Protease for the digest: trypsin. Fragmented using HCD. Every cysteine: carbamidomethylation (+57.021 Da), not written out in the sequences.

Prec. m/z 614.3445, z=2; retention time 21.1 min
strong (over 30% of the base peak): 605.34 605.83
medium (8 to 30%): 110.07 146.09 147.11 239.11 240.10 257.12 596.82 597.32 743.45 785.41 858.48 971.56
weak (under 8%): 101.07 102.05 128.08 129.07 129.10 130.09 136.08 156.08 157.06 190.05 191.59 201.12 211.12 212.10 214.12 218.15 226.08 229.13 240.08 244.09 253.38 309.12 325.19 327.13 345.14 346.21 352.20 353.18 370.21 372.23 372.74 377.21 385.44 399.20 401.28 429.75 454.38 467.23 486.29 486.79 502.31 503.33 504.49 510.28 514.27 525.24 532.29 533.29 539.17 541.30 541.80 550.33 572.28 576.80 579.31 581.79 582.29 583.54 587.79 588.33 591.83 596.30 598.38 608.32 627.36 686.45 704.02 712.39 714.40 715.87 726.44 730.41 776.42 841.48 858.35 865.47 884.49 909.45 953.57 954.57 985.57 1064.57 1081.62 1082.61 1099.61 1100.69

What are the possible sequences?
QQLDGALRQAK [99%]

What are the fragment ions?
[(101.07, "a1"), (129.07, "int. GA"), (129.10, "y1-H2O"), (130.09, "y1-NH3"), (147.11, "y1"), (201.12, "y2-NH3"), (218.15, "y2"), (229.13, "a2"), (239.11, "b2-H2O"), (240.10, "b2-NH3"), (244.09, "int. DGA"), (257.12, "b2"), (346.21, "y3"), (352.20, "b3-H2O"), (353.18, "b3-NH3"), (370.21, "b3"), (372.23, "y7²⁺"), (429.75, "y8²⁺"), (467.23, "b4-H2O"), (486.29, "y9²⁺"), (502.31, "y4"), (525.24, "b5-NH3"), (541.30, "b10²⁺"), (541.80, "y10-NH3²⁺"), (605.34, "parent-H2O²⁺"), (605.83, "parent-NH3²⁺"), (743.45, "y7"), (858.48, "y8"), (971.56, "y9"), (1081.62, "y10-H2O"), (1082.61, "y10-NH3"), (1099.61, "y10")]

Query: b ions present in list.
b2, b3 and b10.